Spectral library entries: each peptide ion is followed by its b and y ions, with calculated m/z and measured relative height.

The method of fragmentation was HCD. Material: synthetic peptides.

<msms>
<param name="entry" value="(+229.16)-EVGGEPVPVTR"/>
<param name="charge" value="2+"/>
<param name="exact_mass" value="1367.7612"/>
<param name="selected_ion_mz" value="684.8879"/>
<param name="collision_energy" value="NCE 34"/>
<mzs>175.119 276.167 359.213 375.235 458.281 472.288 515.303 572.324 668.409 701.367 797.452 798.419 854.473 897.488 911.495 1010.563 1093.609 1194.657</mzs>
<intensities>43 7 82 1 37 26 13 13 93 100 4 16 8 71 43 43 8 8</intensities>
<label>"y1" "y2" "b1" "y3" "b2" "y4" "b3" "b4" "y6" "b5" "y7" "b6" "y8" "b7" "y9" "y10" "b9" "b10"</label>
</msms>

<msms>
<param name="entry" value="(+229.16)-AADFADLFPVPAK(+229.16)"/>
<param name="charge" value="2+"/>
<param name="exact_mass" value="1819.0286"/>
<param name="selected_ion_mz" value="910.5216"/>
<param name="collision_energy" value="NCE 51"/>
<mzs>301.207 372.244 376.276 447.313 487.271 544.366 634.340 643.434 705.377 820.404 933.488</mzs>
<intensities>61 28 38 12 100 29 18 1 10 56 3</intensities>
<label>"b1" "b2" "y1" "y2" "b3" "y3" "b4" "y4" "b5" "b6" "b7"</label>
</msms>

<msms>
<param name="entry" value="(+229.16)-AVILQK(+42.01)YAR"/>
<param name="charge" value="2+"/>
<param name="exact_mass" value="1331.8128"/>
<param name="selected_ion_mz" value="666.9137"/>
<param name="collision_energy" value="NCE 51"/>
<mzs>175.119 246.156 301.207 400.276 409.219 513.360 579.325 626.444 707.383 754.502 933.552</mzs>
<intensities>49 20 97 100 6 69 5 21 3 8 3</intensities>
<label>"y1" "y2" "b1" "b2" "y3" "b3" "y4" "b4" "y5" "b5" "y7"</label>
</msms>

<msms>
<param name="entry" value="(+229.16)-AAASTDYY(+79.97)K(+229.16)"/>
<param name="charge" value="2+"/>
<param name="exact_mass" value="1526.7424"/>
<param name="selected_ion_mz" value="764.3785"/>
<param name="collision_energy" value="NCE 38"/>
<mzs>301.207 372.244 376.276 443.282 530.314 619.305 631.361 746.388 782.369 897.396 909.452 998.443 1085.475 1152.481 1156.512 1227.550</mzs>
<intensities>73 72 57 61 34 22 12 100 74 18 16 16 14 7 20 16</intensities>
<label>"b1" "b2" "y1" "b3" "b4" "y2" "b5" "b6" "y3" "y4" "b7" "y5" "y6" "b8" "y7" "y8"</label>
</msms>

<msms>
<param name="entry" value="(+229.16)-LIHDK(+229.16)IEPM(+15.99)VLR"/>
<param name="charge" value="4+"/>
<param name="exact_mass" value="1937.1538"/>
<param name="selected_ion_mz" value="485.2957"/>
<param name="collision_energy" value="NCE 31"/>
<mzs>175.119 288.203 297.202 316.183 343.254 354.716 355.899 387.271 393.594 436.608 456.338 468.959 494.948 517.970 533.345 534.307 589.887 593.397 615.876 631.360 654.408 673.389 708.424 760.402 776.452 873.486</mzs>
<intensities>22 7 24 29 15 52 91 10 52 100 41 9 2 5 24 5 12 2 7 49 37 18 5 7 1 3</intensities>
<label>"y1" "y2" "b3++" "y5++" "b1" "b4++" "b5+++" "y3" "b6+++" "b7+++" "b2" "b8+++" "y10+++" "b9+++" "b5++" "y4" "b6++" "b3" "y8++" "y5" "b7++" "y9++" "b4" "y6" "b9++" "y7"</label>
</msms>

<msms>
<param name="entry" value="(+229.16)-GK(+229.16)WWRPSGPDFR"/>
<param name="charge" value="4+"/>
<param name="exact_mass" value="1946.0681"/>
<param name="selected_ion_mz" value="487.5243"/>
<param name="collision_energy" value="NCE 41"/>
<mzs>175.119 267.637 287.192 322.187 322.728 391.575 415.768 437.214 471.943 504.294 508.808 534.267 542.637 586.858 591.289 591.659 678.321 707.411 775.373</mzs>
<intensities>23 1 2 100 7 3 14 2 5 1 8 2 23 1 6 2 7 2 19</intensities>
<label>"y1" "y4++" "b1" "y2" "b2++" "b5+++" "b3++" "y3" "b8+++" "b9+++" "b4++" "y4" "b10+++" "b5++" "y5" "b11+++" "y6" "b8++" "y7"</label>
</msms>

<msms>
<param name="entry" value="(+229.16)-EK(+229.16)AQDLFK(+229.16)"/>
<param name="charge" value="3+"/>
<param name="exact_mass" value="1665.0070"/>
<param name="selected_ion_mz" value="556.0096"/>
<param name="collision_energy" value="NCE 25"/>
<mzs>358.739 359.213 376.276 394.258 458.287 515.800 523.344 572.342 636.428 645.877 654.408 751.455 879.514 950.551</mzs>
<intensities>4 4 8 6 16 100 13 17 47 9 7 7 3 3</intensities>
<label>"b2++" "b1" "y1" "b3++" "b4++" "b5++" "y2" "b6++" "y3" "b7++" "y7++" "y4" "y5" "y6"</label>
</msms>